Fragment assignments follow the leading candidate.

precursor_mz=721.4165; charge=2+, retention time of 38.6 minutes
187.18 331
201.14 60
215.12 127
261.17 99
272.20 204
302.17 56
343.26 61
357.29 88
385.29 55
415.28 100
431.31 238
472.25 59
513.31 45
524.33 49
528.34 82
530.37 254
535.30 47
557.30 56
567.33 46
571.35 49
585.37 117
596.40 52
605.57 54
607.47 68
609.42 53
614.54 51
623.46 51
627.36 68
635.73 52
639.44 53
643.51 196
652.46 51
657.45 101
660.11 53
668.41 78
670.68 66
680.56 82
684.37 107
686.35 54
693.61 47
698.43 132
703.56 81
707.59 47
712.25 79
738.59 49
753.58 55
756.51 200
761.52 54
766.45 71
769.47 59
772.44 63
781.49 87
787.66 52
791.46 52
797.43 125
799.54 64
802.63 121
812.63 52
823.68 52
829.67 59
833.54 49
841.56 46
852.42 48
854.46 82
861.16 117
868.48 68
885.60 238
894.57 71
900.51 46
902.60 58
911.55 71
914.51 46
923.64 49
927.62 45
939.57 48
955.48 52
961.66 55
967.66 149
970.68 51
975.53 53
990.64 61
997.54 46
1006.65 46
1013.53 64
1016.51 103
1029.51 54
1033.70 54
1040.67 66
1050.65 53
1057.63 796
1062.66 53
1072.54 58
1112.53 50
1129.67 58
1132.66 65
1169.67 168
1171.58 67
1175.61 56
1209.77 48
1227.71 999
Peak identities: 261.17 y2 +NK, 431.31 y4 +AV, 530.37 y5 +V, 643.51 y6 +I, 756.51 y7 +L, 885.60 y8 +E, 1057.63 y9 +D[Carbamidomethyl], 1227.71 y11 +GI, 215.12 b2 +TL, 272.20 b3 +G, 385.29 b4 +I, 557.30 b5 +D[Carbamidomethyl], 686.35 b6 +E, 799.54 b7 +L, 343.26 y3-NH3, 513.31 y5-NH3, 1040.67 y9-NH3, 1209.77 y11-H2O, 668.41 b6-H2O, 781.49 b7-H2O, 894.57 b8-H2O, 187.18 a2, 357.29 a4
Match: TLGID[Carbamidomethyl]ELIVAVNK (confidence 90%)
Mods: carbamidomethylation on D5
Chemical formula: C64H112N16O21
Precursor mass error: -0.2 ppm
Backbone bonds with an ion: 9 of 12
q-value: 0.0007
Residues the ladder does not order: T1-L2, A10-V11, N12-K13

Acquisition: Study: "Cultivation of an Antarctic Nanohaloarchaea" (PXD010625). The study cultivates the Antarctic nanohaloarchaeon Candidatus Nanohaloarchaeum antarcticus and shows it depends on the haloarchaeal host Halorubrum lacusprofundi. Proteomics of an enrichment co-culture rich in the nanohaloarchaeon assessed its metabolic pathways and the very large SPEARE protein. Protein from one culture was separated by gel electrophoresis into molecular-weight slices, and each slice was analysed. Experimental condition: run type: fraction series; organism: Candidatus Nanohaloarchaeum antarcticus with Halorubrum lacusprofundi (enrichment co-culture); material: cells (whole cell protein extract); extract: SDS-PAGE gel slice, in-gel trypsin digest; fraction: gel slice 52-95 kDa. Protein digestion was performed with trypsin. Which instrument? Orbitrap Fusion Lumos. Fragment m/z values are accurate only to about 0.5.